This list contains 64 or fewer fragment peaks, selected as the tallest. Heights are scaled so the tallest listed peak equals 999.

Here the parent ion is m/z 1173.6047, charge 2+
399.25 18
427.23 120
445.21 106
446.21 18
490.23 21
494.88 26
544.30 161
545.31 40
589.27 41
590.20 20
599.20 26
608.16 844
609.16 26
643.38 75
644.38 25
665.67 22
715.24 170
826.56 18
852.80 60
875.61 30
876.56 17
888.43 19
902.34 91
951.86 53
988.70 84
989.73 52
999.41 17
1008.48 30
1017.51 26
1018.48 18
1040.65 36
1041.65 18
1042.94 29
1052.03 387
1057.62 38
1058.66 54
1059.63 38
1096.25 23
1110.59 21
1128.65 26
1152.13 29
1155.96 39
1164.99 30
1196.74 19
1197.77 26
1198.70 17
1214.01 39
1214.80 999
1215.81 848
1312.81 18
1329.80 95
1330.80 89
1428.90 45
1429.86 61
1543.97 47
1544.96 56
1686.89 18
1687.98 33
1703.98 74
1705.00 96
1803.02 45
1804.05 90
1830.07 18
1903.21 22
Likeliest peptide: (+42.01)-SDSLVVC(+57.02)DVDPELK(+229.16)ETLR
Confidence in the match: 99%
Runners-up: none found
Elemental formula: C97[13C]4H169N24[15N]O36S
Calculated mass: 2345.1987 Da
Explained intensity: 68%
Bonds covered: 10 of 17
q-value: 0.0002
Source protein: Glia maturation factor gamma (Gmfg, Q80T18)
Organism: Rattus norvegicus
Precursor neutral mass: 2345.195 Da
Order not fixed by the main ion series: S1-D2, S3-L4, P11-E12, K14-R18
Ion assignments:
y8	1214.80
y8+i	1215.81
y16^2	1052.03
y10^2	715.24
b5	544.30
b4-H2O	427.23
b4	445.21
y12+i	1705.00
y9	1329.80
y13^2	902.34
y9+i	1330.80
y6	988.70
b6	643.38
y12	1703.98
y11+i	1544.96
y6+i	989.73
y11	1543.97
y13	1803.02
y10	1428.90
b5+i	545.31
y5	875.61
y8-NH3	1197.77
b9	1017.51
b6+i	644.38
y9^2	665.67
y8-H2O	1196.74
b9+i	1018.48
y9-NH3	1312.81
b4+i	446.21
y12-NH3	1686.89
y5+i	876.56
y8-NH3+i	1198.70

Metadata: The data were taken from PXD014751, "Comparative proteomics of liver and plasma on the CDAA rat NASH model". The biological source of the sample is Rattus norvegicus. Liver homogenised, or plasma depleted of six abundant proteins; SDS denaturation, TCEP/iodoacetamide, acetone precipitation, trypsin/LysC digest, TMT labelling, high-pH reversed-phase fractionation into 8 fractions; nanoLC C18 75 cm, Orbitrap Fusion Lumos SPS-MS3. Sample conditions: strain: Han Wistar (RjHan:WI); time: 12 weeks on diet; diet: CDAA and CSAA animals mixed in one TMT plex. Cleaved with trypsin. Run on Orbitrap Fusion Lumos, fragmented with CID. MS2 resolution: low (0.5 m/z tolerance).